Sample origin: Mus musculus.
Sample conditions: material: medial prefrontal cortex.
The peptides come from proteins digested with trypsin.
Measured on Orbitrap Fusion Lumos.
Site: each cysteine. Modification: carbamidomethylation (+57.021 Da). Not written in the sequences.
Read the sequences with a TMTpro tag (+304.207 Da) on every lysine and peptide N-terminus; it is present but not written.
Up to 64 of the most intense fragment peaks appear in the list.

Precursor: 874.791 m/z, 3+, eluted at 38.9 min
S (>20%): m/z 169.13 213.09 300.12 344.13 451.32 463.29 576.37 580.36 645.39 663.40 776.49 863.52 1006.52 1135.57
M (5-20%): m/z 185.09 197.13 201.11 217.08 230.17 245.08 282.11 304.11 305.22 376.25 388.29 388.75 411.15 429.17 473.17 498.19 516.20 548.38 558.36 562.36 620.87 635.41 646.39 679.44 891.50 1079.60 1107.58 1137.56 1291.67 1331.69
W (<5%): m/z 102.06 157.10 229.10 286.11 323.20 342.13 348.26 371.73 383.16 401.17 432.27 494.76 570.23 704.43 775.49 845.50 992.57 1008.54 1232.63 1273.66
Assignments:
m/z 451.32: y1
m/z 580.36: y2
m/z 679.44: y3
m/z 776.49: y4
m/z 388.75: y4(2+)
m/z 863.52: y5
m/z 432.27: y5(2+)
m/z 992.57: y6
m/z 1079.60: y7
m/z 1291.67: y9
m/z 376.25: b1
m/z 463.29: b2
m/z 576.37: b3
m/z 663.40: b4
m/z 891.50: b6
m/z 1006.52: b7
m/z 1135.57: b8
m/z 1232.63: b9
m/z 1331.69: b10
m/z 562.36: y2-H2O
m/z 1273.66: y9-H2O
m/z 558.36: b3-H2O
m/z 645.39: b4-H2O
m/z 348.26: a1
m/z 548.38: a3
m/z 635.41: a4
m/z 1107.58: a8
m/z 157.10: internal SP-CO
m/z 169.13: internal PV-CO
m/z 185.09: internal SP
m/z 197.13: internal PV
m/z 201.11: internal PM-CO
m/z 213.09: internal PD
m/z 217.08: internal SE
m/z 229.10: internal PM
m/z 245.08: internal DE
m/z 282.11: internal PDS-H2O
m/z 286.11: internal SES-H2O
m/z 300.12: internal PDS
m/z 304.11: internal SES
m/z 342.13: internal DEP
m/z 344.13: internal PMD
m/z 401.17: internal SESP
m/z 429.17: internal PDSE
m/z 473.17: internal PMDE
m/z 516.20: internal PDSES
m/z 570.23: internal PMDEP
m/z 102.06: immonium E
m/z 305.22: intact tag
Matches:
* ASLSPMDEPVPDSESPVEK [very strong]
Bond coverage: 16 of 18
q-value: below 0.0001
Protein's organism: Mus musculus
Observed mass: 2621.351 Da